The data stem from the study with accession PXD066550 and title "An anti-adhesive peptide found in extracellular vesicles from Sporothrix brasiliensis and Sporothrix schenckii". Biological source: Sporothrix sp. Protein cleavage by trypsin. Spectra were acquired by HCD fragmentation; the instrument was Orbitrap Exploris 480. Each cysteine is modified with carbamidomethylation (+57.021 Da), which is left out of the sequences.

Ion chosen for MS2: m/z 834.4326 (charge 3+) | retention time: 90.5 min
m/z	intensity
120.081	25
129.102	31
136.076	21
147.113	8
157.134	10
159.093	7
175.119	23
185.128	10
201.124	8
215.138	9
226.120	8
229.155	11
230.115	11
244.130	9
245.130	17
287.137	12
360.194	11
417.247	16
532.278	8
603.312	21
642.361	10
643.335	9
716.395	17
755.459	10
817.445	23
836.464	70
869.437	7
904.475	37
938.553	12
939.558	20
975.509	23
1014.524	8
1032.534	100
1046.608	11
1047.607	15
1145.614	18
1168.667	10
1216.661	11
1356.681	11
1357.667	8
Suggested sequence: LKNSQALANDTEAIGASTLADLER (prob. 0.99)
PTMs: none | Chemical formula: C104H177N31O40 | Calculated mass: 2500.2769 Da | Mass error: -0.4 ppm | Bond coverage: 12 of 23 | From protein: t-SNARE VTI1 (vti1, A0ABP0CKY6) | Protein positions: 143-166 | Observed mass: 2500.276 Da
Explained peaks:
120.081	25	n/a
129.102	31	n/a
136.076	21	n/a
147.113	8	n/a
157.134	10	internal AL-CO
159.093	7	n/a
175.119	23	y1
185.128	10	internal AL
201.124	8	n/a
215.138	9	internal TL
226.120	8	n/a
229.155	11	n/a
230.115	11	n/a
244.130	9	n/a
245.130	17	n/a
287.137	12	y2-NH3
360.194	11	n/a
417.247	16	y3
532.278	8	y4
603.312	21	y5
642.361	10	b6
643.335	9	b12^2
716.395	17	y6
755.459	10	n/a
817.445	23	y7
836.464	70	n/a
869.437	7	n/a
904.475	37	y8
938.553	12	n/a
939.558	20	n/a
975.509	23	y9
1014.524	8	y10-H2O
1032.534	100	y10
1046.608	11	n/a
1047.607	15	n/a
1145.614	18	y11
1168.667	10	n/a
1216.661	11	y12
1356.681	11	b13
1357.667	8	n/a